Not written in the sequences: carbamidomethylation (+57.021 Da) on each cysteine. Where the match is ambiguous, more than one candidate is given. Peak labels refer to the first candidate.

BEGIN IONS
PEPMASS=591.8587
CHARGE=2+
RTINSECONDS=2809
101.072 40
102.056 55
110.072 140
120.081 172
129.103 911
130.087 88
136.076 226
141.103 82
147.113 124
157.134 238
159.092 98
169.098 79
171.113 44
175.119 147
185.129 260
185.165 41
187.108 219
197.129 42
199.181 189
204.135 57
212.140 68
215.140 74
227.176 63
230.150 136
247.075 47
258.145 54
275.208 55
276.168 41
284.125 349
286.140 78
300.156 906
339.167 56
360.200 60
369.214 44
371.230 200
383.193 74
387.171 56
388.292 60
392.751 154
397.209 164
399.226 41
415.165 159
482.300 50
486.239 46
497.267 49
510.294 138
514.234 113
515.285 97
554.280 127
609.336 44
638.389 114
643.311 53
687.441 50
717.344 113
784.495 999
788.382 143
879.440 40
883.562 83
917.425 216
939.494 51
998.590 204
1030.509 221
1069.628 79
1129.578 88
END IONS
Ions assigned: 102.06 [Imm-E], 129.10 [y1-H2O+], 130.09 [y1-NH3+], 147.11 [y1+], 157.13 [a2+], 185.13 [b2+], 275.21 [y2+], 284.13 [int PGE], 286.14 [int ADV], 300.16 [b3+], 371.23 [a4+], 383.19 [int ADVP], 388.29 [y3+], 392.75 [y7++], 397.21 [int PGEI], 399.23 [b4+], 510.29 [b10-NH3++], 638.39 [int PGEILK], 687.44 [y6+], 784.50 [y7+], 883.56 [y8+], 998.59 [y9+], 1069.63 [y10+]
Proposed peptides:
1. LADVPGEILKK [confident, 99%]
Calculated monoisotopic mass: 1181.7020 Da; Error: +0.7 ppm; Matched intensity: 58%; Source protein: DNA mismatch repair protein Msh3 (MSH3, P20585); Protein's organism: Homo sapiens; Stretches of unproven order: G6-I8

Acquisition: The sample is from Homo sapiens. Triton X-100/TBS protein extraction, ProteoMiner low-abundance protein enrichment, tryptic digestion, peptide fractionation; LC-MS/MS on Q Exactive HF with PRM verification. Sample details: material: bladder tissue; method: LC-MS/MS, Q Exactive HF. The proteins underwent trypsin digestion. Tandem mass spectra were obtained by HCD.